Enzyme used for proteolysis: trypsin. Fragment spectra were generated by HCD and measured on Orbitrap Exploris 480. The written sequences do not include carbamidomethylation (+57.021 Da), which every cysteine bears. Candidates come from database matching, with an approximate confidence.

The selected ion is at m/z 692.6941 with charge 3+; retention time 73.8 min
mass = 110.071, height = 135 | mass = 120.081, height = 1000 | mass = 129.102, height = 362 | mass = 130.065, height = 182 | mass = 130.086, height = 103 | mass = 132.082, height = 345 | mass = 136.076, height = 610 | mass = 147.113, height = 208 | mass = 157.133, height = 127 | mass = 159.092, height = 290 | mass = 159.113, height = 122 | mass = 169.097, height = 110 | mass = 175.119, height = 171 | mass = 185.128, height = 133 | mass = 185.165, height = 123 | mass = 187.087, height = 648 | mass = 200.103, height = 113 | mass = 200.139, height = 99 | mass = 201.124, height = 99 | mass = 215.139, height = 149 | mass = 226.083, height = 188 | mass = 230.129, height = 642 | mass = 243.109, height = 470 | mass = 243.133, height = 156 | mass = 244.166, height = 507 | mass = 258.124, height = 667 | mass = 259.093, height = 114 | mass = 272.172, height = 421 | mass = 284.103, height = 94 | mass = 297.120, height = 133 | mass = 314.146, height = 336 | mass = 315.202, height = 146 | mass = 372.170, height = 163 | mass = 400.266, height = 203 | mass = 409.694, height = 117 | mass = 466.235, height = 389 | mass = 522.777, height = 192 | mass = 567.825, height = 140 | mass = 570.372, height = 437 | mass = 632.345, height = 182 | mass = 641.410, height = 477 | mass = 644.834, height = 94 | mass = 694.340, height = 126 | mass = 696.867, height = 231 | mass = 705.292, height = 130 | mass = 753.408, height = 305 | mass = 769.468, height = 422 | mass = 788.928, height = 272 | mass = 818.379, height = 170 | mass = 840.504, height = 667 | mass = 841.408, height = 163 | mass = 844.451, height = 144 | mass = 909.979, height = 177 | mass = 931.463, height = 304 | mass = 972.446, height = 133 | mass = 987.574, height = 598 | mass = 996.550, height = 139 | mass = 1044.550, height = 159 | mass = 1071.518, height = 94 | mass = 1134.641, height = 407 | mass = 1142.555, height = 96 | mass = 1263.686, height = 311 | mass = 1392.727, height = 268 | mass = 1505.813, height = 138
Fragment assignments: 120.081 [immonium F]; 840.504 [y8]; 258.124 [b2]; 230.129 [a2]; 987.574 [y9]; 641.410 [y6]; 243.109 [int NQ]; 570.372 [y5]; 769.468 [y7]; 272.172 [y2]; 1134.641 [y10]; 314.146 [int NQA]; 1263.686 [y11]; 753.408 [y13++]; 159.092 [immonium W]; 788.928 [y14++]; 1392.727 [y12]; 696.867 [y12++]; 400.266 [y3]; 632.345 [y11++]; 909.979 [y16++]; 175.119 [y1]; 372.170 [b3]; 243.133 [int LE]; 215.139 [int LE-CO]; 844.451 [y15-NH3++]; 567.825 [y10++]; 1505.813 [y13]; 185.128 [int AL]; 157.133 [int AL-CO]; 259.093 [int EE]; 200.103 [int QA]
Match: AWNQALEEFFAQAGLKPR (prob. 0.99)
Molecular formula: C96H142N26O26; Calculated mass: 2075.0589 Da; Bonds covered: 15 of 17; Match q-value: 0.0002; Measured neutral mass: 2075.060 Da; Order not fixed by the main ion series: A1-W2, G14-L15